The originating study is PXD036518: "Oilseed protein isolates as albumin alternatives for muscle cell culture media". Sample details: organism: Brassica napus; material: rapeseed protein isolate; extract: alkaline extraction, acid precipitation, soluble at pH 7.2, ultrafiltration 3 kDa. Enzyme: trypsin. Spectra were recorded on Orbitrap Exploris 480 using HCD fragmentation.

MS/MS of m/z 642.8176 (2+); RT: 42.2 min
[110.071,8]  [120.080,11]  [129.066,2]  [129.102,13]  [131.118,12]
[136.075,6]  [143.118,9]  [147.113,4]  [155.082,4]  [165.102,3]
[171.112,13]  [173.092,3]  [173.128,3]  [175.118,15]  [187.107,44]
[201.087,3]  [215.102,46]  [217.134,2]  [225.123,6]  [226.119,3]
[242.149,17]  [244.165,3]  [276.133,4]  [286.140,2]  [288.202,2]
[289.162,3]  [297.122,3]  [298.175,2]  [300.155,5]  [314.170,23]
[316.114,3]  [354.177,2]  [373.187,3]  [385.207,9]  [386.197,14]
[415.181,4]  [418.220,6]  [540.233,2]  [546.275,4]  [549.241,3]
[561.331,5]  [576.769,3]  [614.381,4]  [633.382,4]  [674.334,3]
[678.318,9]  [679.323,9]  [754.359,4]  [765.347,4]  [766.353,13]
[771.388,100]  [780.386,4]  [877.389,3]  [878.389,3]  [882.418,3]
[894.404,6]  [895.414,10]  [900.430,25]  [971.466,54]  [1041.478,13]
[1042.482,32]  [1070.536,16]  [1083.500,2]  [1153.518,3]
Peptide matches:
- DVVAEPQQGWR: 99%
Chemical formula: C56H85N17O18
Calculated mass: 1283.6258 Da
Precursor mass error: -4.0 ppm
Matched intensity: 62%
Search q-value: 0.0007
Order not fixed by the main ion series: D1-V2, G9-W10
Fragment matches:
143.12,VA-CO internal
171.11,VA internal
173.09,AE-CO internal
175.12,y1
187.11,a2
201.09,AE internal
215.10,b2
226.12,PQ internal
300.16,VAE internal
314.17,b3
354.18,PQQ internal
385.21,b4
386.20,y6++
418.22,y3
546.28,y4
674.33,y5
754.36,y6-NH3
771.39,y6
882.42,y7-H2O
900.43,y7
971.47,y8
1070.54,y9